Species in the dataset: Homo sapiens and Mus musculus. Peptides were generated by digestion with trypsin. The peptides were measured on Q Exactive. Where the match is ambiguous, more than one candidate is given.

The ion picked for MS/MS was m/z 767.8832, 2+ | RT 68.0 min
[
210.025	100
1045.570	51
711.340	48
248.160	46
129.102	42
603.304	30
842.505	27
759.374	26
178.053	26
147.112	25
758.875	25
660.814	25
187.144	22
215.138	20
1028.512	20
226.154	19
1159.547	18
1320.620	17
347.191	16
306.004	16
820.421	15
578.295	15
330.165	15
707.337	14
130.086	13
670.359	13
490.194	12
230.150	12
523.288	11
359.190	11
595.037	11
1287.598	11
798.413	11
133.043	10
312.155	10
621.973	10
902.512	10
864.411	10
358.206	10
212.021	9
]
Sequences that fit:
1) ITDC(cam)PKLEAMQTK (0.99)
Modified residues: carbamidomethylation on C4
Cleavages seen: 11 of 12
Observed mass: 1533.752 Da
Fragment annotation: 129.102 y1-H2O | 130.086 y1-NH3 | 133.043 immonium C(cam) | 147.112 y1 | 187.144 a2 | 215.138 b2 | 226.154 internal PK | 230.150 y2-H2O | 248.160 y2 | 312.155 b3-H2O | 330.165 b3 | 358.206 y3-H2O | 359.190 y3-NH3 | 490.194 b4 | 523.288 y9++ | 578.295 y5 | 603.304 y10++ | 660.814 y11++ | 670.359 internal PKLEAM | 707.337 y6 | 711.340 y12++ | 758.875 prec-H2O++ | 759.374 prec-NH3++ | 820.421 y7 | 1028.512 b9 | 1045.570 y9 | 1159.547 b10 | 1287.598 b11 | 1320.620 y11